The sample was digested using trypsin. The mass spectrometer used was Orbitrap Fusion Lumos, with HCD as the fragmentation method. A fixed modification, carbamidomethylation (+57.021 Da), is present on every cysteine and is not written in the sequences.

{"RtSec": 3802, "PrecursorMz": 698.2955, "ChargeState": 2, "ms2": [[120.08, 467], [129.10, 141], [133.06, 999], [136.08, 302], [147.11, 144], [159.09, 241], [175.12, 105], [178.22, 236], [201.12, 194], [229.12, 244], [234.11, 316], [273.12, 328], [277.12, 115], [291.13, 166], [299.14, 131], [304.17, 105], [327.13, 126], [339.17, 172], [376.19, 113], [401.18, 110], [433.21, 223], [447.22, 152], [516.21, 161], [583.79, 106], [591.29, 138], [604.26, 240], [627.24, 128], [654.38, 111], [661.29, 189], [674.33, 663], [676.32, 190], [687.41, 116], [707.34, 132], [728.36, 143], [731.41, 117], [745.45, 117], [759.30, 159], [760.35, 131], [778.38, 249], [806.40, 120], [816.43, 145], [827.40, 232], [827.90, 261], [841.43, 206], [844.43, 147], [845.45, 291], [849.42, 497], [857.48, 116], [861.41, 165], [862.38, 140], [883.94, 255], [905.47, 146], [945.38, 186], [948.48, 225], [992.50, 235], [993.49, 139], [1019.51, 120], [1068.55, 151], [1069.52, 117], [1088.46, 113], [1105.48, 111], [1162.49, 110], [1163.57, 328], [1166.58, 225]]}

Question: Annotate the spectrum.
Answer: 133.06 = y(1) +N, 234.11 = y(2) +T, 291.13 = y(3) +G, 304.17 = b(3) +VGF, 433.21 = b(4) +E, 862.38 = b(7) +WNE, 1105.48 = b(10) +DGA, 1162.49 = b(11) +G, 273.12 = y(3)-H2O, 401.18 = y(5)-H2O, 516.21 = y(6)-H2O, 759.30 = y(8)-H2O, 945.38 = y(9)-H2O, 1088.46 = b(10)-NH3, 129.10 = a(2), 120.08 = immonium F, 159.09 = immonium W

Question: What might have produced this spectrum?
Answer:
1. VGFEWNEDGAGTN, high, 99%

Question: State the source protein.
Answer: Pigment epithelium-derived factor (SERPINF1, Q95121, Bos taurus), residues 358 to 370.

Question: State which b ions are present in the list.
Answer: b3, b4, b7, b10 and b11.

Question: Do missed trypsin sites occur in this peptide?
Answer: No.

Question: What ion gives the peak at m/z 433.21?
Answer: The peak at m/z 433.21 is assigned to b(4), which represents the first 4 residues (VGFE), charge 1+.